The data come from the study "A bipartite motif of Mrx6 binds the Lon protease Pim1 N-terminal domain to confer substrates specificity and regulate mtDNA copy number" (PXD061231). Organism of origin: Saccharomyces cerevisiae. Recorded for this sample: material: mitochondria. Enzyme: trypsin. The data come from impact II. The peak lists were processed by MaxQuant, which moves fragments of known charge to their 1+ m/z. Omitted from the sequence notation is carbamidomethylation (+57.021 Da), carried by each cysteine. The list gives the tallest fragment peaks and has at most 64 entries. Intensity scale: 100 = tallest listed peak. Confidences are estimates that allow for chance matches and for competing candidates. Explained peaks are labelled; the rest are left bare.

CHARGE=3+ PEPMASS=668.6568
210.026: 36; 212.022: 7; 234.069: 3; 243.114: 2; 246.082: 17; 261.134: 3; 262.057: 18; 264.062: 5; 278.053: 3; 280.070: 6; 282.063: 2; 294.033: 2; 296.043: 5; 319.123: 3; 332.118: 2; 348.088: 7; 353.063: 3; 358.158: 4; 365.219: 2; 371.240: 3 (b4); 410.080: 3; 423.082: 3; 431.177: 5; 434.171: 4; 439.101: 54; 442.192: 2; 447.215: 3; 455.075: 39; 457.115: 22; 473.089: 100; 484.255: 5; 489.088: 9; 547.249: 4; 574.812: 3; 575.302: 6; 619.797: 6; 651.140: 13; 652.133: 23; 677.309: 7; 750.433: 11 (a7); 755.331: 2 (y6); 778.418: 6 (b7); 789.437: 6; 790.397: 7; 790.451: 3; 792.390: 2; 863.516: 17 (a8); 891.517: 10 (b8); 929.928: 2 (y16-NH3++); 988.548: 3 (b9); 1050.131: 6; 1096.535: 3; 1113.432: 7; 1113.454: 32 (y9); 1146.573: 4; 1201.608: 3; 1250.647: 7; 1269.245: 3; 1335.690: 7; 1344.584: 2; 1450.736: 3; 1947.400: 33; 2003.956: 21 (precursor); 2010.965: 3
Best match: KGGKPYFIPCTPYGCMK
How sure: good, 90%
Molecular formula: C91H138N22O23S3
Theoretical neutral mass: 2002.9467 Da
Precursor mass error: +0.9 ppm
Source protein: C-1-tetrahydrofolate synthase, mitochondrial (MIS1, P09440)
Species: Saccharomyces cerevisiae
Precursor neutral mass: 2002.949 Da
Order not fixed by the main ion series: K1-K4, P5-F7, C10-T11, P12-K17